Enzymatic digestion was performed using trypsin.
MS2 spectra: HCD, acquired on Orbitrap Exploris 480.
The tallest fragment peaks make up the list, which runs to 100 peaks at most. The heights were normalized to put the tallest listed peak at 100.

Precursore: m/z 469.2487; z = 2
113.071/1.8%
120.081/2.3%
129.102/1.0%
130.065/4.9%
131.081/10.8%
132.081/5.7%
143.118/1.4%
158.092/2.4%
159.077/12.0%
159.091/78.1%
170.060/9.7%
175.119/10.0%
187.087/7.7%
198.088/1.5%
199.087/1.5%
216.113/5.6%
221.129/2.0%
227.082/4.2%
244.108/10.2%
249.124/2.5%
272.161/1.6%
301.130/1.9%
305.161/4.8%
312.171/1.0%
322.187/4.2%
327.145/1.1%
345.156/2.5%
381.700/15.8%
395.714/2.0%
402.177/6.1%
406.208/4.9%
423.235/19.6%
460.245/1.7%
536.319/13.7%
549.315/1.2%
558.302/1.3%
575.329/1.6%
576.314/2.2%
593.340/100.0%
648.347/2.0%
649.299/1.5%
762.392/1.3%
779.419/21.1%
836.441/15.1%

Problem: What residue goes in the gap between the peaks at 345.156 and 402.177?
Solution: The spacing comes out at 57.021. That corresponds to glycine (G), residue mass 57.021.

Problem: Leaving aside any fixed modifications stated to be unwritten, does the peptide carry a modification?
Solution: No modification to report.

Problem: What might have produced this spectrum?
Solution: TGWGITFR
P(correct): 0.99

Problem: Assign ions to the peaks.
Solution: 175.119 = y1, 322.187 = y2, 423.235 = y3, 536.319 = y4, 593.340 = y5, 779.419 = y6, 836.441 = y7, 159.077 = b2, 345.156 = b3, 402.177 = b4, 158.092 = y1-NH3, 305.161 = y2-NH3, 406.208 = y3-NH3, 575.329 = y5-H2O, 576.314 = y5-NH3, 762.392 = y6-NH3, 381.700 = y6-NH3^2, 327.145 = b3-H2O, 131.081 = a2, 460.245 = precursor-H2O^2, 216.113 = int. GW-CO, 221.129 = int. TF-CO, 244.108 = int. GW, 249.124 = int. TF, 272.161 = int. GIT, 301.130 = int. GWG, 120.081 = F immonium, 159.091 = W immonium

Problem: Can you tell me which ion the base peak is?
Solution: At m/z 593.340 the ion is y5, which denotes the last 5 residues (GITFR), charge 1+.

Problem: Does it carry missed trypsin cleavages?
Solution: No missed cleavages.

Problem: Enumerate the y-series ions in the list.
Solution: y1, y2, y3, y4, y5, y6 and y7.